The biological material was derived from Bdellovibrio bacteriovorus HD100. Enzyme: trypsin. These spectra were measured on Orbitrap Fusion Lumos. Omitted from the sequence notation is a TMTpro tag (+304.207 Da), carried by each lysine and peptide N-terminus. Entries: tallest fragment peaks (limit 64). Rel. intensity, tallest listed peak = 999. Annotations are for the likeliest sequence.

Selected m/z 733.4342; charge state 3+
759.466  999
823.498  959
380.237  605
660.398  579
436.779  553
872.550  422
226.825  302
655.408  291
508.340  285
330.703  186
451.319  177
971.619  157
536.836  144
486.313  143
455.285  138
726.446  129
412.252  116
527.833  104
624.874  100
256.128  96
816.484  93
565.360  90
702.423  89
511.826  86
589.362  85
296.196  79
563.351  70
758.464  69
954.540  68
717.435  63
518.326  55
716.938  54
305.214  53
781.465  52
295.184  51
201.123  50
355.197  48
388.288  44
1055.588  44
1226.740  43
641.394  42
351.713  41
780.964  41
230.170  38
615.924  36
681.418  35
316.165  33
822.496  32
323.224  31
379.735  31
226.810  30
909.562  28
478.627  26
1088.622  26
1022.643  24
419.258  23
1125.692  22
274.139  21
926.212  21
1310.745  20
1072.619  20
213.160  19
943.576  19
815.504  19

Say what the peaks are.
201.123	internal VT
213.160	internal VI
256.128	internal TAT-H2O
274.139	internal TAT
305.214	cleaved tag
316.165	internal PAF
412.252	y5^2+
419.258	b1
451.319	y1
508.340	y2
518.326	b2
589.362	b3
655.408	y3
660.398	b4
726.446	y4
759.466	b5
823.498	y5
872.550	b6
954.540	y6
971.619	b7
1055.588	y7
1125.692	b9-H2O
1226.740	b10-H2O

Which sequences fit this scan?
NVAAVIVTATMPAFGK
Certainty: 99%
Alternatives: none

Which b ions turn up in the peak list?
b1, b2, b3, b4, b5, b6 and b7.

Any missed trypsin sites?
None present.

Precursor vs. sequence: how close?
The error is +0.8 ppm, given a calculated m/z of 733.4336.